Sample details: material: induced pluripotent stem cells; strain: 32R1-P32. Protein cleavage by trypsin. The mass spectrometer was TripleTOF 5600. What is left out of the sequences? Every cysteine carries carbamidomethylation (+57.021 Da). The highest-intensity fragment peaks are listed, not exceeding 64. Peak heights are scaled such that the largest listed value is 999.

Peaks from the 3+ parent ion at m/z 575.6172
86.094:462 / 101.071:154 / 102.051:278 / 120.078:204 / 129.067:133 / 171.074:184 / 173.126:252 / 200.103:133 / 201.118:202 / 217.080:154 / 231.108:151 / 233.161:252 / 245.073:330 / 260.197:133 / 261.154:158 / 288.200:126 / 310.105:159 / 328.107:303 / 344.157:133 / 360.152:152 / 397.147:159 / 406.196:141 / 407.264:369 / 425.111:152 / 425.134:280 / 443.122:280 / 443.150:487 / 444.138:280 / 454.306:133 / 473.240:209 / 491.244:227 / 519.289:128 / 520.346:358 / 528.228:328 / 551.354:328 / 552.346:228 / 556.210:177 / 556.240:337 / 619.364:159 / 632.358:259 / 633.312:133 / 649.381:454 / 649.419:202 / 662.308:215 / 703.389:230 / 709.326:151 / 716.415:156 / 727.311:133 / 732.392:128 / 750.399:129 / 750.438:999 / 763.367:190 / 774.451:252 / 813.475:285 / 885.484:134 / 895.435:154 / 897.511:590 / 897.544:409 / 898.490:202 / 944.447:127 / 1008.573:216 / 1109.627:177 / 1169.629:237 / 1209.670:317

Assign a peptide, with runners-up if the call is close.
[Gln->pyro-Glu]-QSEDLGSQFTEIFIK 99%

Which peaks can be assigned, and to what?
m/z 86.094: imm(L/I)
m/z 101.071: imm(Q)
m/z 171.074: a2
m/z 260.197: y2
m/z 310.105: b3-H2O
m/z 407.264: y3
m/z 425.134: b4-H2O
m/z 443.150: b4
m/z 520.346: y4
m/z 632.358: y5-NH3
m/z 649.381: y5
m/z 750.438: y6
m/z 897.511: y7
m/z 1169.629: y10

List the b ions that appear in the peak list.
b4.

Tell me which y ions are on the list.
y2, y3, y4, y5, y6, y7 and y10.